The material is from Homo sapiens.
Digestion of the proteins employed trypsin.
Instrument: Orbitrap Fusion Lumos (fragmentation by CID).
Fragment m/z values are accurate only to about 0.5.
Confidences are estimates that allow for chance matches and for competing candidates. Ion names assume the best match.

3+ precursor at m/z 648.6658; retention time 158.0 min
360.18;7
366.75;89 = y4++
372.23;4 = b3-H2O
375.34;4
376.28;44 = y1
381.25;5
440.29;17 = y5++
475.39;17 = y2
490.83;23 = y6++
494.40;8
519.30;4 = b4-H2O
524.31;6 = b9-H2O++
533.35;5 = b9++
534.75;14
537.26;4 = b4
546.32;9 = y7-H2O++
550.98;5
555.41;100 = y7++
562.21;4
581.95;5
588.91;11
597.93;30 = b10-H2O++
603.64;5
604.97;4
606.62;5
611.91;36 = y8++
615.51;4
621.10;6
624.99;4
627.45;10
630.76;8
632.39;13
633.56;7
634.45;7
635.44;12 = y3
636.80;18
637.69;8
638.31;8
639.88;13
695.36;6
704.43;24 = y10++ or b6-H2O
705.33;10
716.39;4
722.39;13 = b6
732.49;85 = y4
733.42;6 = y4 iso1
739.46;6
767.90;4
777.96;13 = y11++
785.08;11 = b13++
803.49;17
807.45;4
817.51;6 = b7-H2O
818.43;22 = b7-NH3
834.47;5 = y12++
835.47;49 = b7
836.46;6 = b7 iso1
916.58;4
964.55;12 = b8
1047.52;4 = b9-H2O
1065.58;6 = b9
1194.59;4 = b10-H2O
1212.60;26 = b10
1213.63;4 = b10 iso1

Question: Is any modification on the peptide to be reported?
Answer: Yes, list oxidation on M10, carbamidomethylation on C12 and a TMT 6/10/11-plex tag on K14.

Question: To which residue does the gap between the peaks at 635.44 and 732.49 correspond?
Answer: Gap 97.05: proline (P), residue mass 97.05.

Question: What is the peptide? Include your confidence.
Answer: EFLFNAIETM(+15.99)PC(+57.02)VK(+229.16)
Confidence: 99%

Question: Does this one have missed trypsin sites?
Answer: None were missed.

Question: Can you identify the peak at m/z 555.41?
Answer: m/z 555.41: y7++, the last 7 residues (ETMPCVK), charge 2+.